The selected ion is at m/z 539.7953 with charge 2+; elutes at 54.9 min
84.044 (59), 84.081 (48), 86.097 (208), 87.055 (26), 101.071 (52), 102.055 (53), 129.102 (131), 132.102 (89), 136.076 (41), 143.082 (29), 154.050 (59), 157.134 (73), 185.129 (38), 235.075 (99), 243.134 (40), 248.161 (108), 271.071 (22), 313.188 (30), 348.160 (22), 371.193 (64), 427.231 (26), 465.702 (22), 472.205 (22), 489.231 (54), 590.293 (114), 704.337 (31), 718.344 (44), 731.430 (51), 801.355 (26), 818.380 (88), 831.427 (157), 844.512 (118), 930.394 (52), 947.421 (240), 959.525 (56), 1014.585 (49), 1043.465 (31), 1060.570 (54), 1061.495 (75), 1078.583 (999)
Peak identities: 84.04 (imm(E-H2O)); 84.08 (imm(K-NH3)); 86.10 (imm(L/I)); 101.07 (imm(Q)); 102.06 (y1-H2O); 235.08 (b2); 248.16 (y2); 348.16 (b3); 371.19 (internal IEQ); 718.34 (b6); 731.43 (y6); 831.43 (b7); 844.51 (y7); 959.53 (b8); 1078.58 (p)
Putative peptide: SM(+15.99)IEQLIKT, 99%
Formula: C46H83N11O16S
Precursor error: +1.9 ppm
Protein match: Proteasome adapter and scaffold protein ECM29 (ECPAS, Q5VYK3)
Protein's organism: Homo sapiens
Residues whose order the peaks leave open: S1-M2, E4-L6
Probably co-isolated: ALQNYNNEL (2+), giving 132.10 (y1); 185.13 (b2); 313.19 (b3); 427.23 (b4); 489.23 (y4); 590.29 (b5); 704.34 (b6); 818.38 (b7); 947.42 (b8)

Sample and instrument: Taxon: Homo sapiens. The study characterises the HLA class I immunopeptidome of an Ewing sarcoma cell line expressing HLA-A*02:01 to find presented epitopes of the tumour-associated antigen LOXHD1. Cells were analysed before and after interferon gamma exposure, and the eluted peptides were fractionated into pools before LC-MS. Sample details: run type: fraction series; strain: SK-N-MC expressing HLA-A*02:01; material: cells; health: Ewing sarcoma; treatment: untreated; extract: HLA class I peptides (bb7.2 immunoprecipitation); fraction: 5. Digestion protocol: none (no protease). Mass spectrometer used: Orbitrap Fusion.